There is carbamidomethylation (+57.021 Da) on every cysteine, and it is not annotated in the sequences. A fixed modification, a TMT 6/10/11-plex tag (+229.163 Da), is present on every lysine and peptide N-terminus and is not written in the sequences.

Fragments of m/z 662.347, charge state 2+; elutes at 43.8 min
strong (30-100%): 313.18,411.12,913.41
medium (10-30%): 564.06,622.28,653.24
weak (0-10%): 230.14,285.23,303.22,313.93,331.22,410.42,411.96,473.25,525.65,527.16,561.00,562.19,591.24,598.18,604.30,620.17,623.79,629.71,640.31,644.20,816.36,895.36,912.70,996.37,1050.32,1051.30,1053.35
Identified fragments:
ion	m/z
y8	816.36
y9 +P	913.41
b1 +T[Phospho]	411.12
y9-H2O	895.36
b2-H3PO4	410.42
parent-H2O(2+)	653.24
b1+i	411.96
Call: T[Phospho]PPVALSSSR (strong)
Calculated monoisotopic mass: 1322.6798 Da
Matched intensity: 51%
Backbone bonds with an ion: 2 of 9
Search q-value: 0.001
From protein: Serine/arginine repetitive matrix protein 2 (Srrm2, Q8BTI8)
Location: 2056-2065
Measured neutral mass: 1322.679 Da

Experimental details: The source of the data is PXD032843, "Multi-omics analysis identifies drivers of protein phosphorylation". Biological source: Mus musculus. Sample details: strain: Collaborative Cross strains (mixed in multiplex); material: liver; treatment: fasted 6 hours; extract: Fe-NTA phosphopeptide enrichment; multiplexed samples: male and female mice of 58 Collaborative Cross strains plus pooled reference. Cleaved with trypsin. Fragmented by CID. Fragment tolerance: 0.5 m/z.